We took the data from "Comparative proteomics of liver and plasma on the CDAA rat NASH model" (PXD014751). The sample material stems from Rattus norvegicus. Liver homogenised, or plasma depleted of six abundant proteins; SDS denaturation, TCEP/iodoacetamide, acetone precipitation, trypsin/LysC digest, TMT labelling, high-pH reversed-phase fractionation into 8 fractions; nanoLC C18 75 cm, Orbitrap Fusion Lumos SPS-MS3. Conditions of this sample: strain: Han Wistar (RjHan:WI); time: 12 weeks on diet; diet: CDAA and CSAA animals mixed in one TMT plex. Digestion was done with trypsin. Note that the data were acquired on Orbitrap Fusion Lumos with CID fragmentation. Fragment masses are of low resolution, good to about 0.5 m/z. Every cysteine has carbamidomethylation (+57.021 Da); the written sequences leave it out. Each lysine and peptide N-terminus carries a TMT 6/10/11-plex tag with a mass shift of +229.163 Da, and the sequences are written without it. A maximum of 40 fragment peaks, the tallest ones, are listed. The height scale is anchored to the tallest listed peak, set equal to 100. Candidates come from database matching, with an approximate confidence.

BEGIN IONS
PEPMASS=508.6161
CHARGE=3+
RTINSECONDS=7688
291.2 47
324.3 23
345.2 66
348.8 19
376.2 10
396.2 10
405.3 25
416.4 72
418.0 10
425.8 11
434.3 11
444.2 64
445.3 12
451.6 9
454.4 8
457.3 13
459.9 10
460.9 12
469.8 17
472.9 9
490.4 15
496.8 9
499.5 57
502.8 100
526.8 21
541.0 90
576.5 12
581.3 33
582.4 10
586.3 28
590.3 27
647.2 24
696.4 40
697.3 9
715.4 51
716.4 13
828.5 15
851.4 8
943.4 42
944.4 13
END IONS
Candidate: VQEEIDHVIGR
Posterior probability: 99%
PTMs: only the fixed ones | Molecular formula: C63[13C]4H111N18[15N]O21 | Theoretical neutral mass: 1522.8306 Da | Precursor error: -2.7 ppm | Matched intensity: 69% | Neutral mass: 1522.826 Da | Residues whose order the peaks leave open: V1-Q2, I9-R11
Assignments: y5++ (291.2); y3+ (345.2); y6++ (348.8); y7++ (405.3); y4+ (444.2); y4+ isotope (445.3); b2+ (457.3); y8-H2O++ (460.9); y8++ (469.8); p-H2O+++ (502.8); b7++ (541.0); y5+ (581.3); y5+ isotope (582.4); b3+ (586.3); b8++ (590.3); y6+ (696.4); b4+ (715.4); b4+ isotope (716.4); b5+ (828.5); b6+ (943.4); b6+ isotope (944.4)